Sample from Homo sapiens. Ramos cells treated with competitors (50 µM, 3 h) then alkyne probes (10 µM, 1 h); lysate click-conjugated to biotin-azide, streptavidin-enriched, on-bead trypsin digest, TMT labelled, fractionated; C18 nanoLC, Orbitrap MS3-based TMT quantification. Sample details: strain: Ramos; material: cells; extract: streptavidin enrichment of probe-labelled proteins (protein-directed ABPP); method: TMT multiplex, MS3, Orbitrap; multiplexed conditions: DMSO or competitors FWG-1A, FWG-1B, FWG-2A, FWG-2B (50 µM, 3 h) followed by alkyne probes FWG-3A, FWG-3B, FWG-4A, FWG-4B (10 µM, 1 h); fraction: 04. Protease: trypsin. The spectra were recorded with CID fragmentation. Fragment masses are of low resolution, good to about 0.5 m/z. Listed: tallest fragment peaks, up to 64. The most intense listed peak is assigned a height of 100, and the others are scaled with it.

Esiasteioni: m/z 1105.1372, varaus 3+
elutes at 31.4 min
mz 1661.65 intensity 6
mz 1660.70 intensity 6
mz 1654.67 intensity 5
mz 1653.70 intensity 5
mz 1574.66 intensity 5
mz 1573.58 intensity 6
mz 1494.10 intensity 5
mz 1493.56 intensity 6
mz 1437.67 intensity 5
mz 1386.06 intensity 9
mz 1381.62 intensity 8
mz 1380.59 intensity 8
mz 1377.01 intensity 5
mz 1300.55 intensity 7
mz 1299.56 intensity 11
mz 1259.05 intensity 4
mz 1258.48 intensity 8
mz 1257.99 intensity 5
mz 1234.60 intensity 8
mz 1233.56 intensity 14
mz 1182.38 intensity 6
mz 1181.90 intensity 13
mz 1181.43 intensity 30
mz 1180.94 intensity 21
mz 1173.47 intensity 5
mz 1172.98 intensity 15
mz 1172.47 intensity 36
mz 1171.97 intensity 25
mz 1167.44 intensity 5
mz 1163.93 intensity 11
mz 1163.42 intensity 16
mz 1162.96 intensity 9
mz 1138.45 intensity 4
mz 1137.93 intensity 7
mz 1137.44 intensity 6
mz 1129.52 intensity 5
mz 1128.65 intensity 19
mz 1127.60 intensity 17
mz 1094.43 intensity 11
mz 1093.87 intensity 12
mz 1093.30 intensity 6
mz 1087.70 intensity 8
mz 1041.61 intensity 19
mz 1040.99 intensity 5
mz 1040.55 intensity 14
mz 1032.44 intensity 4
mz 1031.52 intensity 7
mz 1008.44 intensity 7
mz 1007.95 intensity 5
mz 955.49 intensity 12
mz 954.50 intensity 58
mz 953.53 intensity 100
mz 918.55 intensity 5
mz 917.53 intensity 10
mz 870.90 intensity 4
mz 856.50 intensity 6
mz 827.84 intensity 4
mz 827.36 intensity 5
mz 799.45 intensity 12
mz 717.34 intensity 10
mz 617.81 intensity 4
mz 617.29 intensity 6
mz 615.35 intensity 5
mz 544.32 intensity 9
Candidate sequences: {"(tmtpro)-HC(cam)DSINSDFGSESGGC(cam)GDSSPGPSASQGPR": 0.99}
PTMs: a TMTpro tag on the N-terminus, carbamidomethylation on C2 and carbamidomethylation on C16 | Chemical formula: C125[13C]7H202N40[15N]2O54S2 | Precursor error: -2.1 ppm | Backbone bonds with an ion: 16 of 29 | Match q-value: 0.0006 | From protein: Serine/threonine-protein kinase Nek9 (NEK9, Q8TD19) | Precursor neutral mass: 3312.390 Da
Marked peaks:
544.32 y5
615.35 y6 +A
799.45 y8 +PS
856.50 y9 +G
953.53 y10 +P
1040.55 y11 +S
1127.60 y12 +S
1573.58 y17
1660.70 y18 +S
1040.99 y22 2+
717.34 b3 +(tmtpro)-HC(cam)D
917.53 b5 +SI
1031.52 b6 +N
1233.56 b8 +SD
617.29 b8 2+
1380.59 b9 +F
1437.67 b10 +G
1653.70 b12 +SE
827.36 b12 2+
870.90 b13 2+ +S
1007.95 b16 2+ +GGC(cam)
1093.87 b18 2+ +GD
1137.44 b19 2+ +S
1181.43 b20 2+ +S
1257.99 b22 2+ +PG
1386.06 b25 2+ +PSA
1128.65 b19-H2O 2+
1171.97 b20-H2O 2+
918.55 b5 isotope
954.50 y10 isotope
1032.44 b6 isotope
1234.60 b8 isotope
1381.62 b9 isotope
1574.66 y17 isotope
1654.67 b12 isotope
1661.65 y18 isotope